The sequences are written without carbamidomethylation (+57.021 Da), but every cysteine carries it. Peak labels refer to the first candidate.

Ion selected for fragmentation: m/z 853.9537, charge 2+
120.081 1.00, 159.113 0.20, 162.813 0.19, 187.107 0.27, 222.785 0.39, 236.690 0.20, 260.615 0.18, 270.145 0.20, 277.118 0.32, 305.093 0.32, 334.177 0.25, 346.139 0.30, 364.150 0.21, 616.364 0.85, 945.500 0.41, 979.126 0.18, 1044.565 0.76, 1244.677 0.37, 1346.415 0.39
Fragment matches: y6+ (616.364), y9+ +NNT (945.500), y10+ +V (1044.565), y12+ +SI (1244.677), b2+ +SV (187.107), b3+ +F (334.177), a2+ (159.113), int. PTA (270.145), int. FE (277.118), int. FES-H2O (346.139), int. FES (364.150), immonium F (120.081)
Ranking: {"SVFESIVNNTPTATVK": "90%"}
PTMs: none; Molecular formula: C75H123N19O26; Calculated monoisotopic mass: 1705.8887 Da; Bonds covered: 6 of 15; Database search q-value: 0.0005; Source protein: RanBD1 domain-containing protein (SMACR_06564, A0A8S8ZUH4); Location: 432-447; Order not shown by the fragments: S1-V2, S5-I6, N8-T10, P11-K16

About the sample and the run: The sample under study is from Sordaria macrospora. Recorded for this sample: genotype: wild type; medium: SWG medium. Proteins were proteolysed with trypsin. Instrument: Q Exactive HF, HCD.